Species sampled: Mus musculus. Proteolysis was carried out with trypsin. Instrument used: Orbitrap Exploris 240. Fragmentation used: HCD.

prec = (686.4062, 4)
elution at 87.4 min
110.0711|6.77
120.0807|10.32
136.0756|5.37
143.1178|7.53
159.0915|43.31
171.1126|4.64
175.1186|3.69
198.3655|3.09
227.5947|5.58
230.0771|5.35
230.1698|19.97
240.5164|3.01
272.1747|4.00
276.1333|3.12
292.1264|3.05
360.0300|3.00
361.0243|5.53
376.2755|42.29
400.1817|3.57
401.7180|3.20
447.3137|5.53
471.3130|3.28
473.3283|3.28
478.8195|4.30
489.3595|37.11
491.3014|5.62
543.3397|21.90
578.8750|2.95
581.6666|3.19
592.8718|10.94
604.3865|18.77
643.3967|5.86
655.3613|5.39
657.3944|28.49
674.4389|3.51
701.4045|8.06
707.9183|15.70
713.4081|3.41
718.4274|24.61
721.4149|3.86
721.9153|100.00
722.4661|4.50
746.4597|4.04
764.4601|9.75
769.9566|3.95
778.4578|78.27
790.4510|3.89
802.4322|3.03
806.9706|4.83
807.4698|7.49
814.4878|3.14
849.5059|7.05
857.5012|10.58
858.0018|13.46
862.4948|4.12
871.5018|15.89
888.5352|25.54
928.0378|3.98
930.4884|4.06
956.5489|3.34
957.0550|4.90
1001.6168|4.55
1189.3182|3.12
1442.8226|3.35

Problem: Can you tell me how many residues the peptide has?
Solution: 17 amino acid residues.

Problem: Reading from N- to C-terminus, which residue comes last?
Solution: The residue is lysine (K).

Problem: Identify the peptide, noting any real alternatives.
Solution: [TMT6plex]-QIK[TMT6plex]QEVEELWIGLNDLK[TMT6plex] [high, 99%]

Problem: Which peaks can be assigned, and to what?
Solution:
* 376.28 = y1+
* 489.36 = y2+
* 604.39 = y3+
* 718.43 = y4+
* 888.54 = y6+
* 1001.62 = y7+
* 471.31 = b2+
* 478.82 = b4++
* 543.34 = b5++
* 592.87 = b6++
* 657.39 = b7++
* 1442.82 = b8+
* 721.92 = b8++
* 778.46 = b9++
* 871.50 = b10++
* 928.04 = b11++
* 956.55 = b12++
* 701.40 = y4-NH3+
* 814.49 = y5-NH3+
* 713.41 = b8-NH3++
* 862.49 = b10-H2O++
* 143.12 = int. IG-CO
* 171.11 = int. IG
* 230.08 = int. ND
* 400.18 = int. GLND
* 159.09 = immonium W
* 230.17 = intact tag
* 957.06 = b12++ isotope

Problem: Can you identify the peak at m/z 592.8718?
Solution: m/z 592.8718 corresponds to b6++, i.e. the first 6 residues (QIKQEV), charge 2+.

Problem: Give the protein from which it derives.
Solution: C-type mannose receptor 2 (Mrc2, Q64449), residues 431 to 447.

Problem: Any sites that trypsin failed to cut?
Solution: 1: after K3.

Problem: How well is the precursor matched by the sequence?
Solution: Against the calculated m/z of 686.4057, the error is +0.8 ppm.